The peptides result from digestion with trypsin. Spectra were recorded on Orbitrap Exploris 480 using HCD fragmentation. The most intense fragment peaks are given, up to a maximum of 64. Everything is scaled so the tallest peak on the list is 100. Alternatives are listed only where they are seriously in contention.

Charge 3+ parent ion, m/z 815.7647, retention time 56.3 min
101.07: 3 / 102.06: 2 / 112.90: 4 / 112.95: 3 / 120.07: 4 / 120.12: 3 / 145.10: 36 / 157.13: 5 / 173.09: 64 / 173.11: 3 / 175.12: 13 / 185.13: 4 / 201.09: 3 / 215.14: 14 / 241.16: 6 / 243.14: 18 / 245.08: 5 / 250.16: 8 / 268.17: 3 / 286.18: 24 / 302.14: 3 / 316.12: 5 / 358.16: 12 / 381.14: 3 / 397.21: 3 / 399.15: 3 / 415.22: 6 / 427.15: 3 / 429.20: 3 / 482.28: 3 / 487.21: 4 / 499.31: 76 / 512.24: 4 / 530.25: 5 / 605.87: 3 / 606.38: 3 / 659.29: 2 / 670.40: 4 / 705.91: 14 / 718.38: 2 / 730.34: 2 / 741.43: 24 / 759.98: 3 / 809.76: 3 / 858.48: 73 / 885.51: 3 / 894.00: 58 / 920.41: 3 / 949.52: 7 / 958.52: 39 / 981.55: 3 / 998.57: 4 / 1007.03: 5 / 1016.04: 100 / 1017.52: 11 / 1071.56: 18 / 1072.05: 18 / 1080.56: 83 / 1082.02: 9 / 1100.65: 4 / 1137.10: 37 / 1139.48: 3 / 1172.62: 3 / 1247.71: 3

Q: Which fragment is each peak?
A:
mz,ion
102.06,E immonium
145.10,a(2)
157.13,int AL-CO
173.09,b(2)
175.12,y(1)
185.13,int AL
201.09,int EA
215.14,int LE-CO
243.14,int LE
245.08,int ED
250.16,y(4)++
268.17,b(3)-H2O
286.18,b(3)
316.12,int DEA
358.16,int LED
397.21,b(4)-H2O
415.22,b(4)
429.20,int ALED
482.28,y(4)-NH3
487.21,int LEDE
499.31,y(4)
512.24,b(5)-H2O
530.25,b(5)
605.87,y(11)++
659.29,b(6)
670.40,y(12)++
705.91,y(13)++
730.34,b(7)
741.43,y(14)++
809.76,parent-H2O+++
858.48,y(16)++
894.00,y(17)++
949.52,y(18)-H2O++
958.52,y(18)++
981.55,y(9)-NH3
998.57,y(9)
1007.03,y(19)-H2O++
1016.04,y(19)++
1071.56,y(20)-H2O++
1072.05,y(20)-NH3++
1080.56,y(20)++
1137.10,y(21)++
1172.62,y(22)++

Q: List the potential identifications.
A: TALEDEASFAAEVLSLLADPARR
Confidence: 99%

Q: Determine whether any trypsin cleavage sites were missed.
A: 1, C-terminal to R22.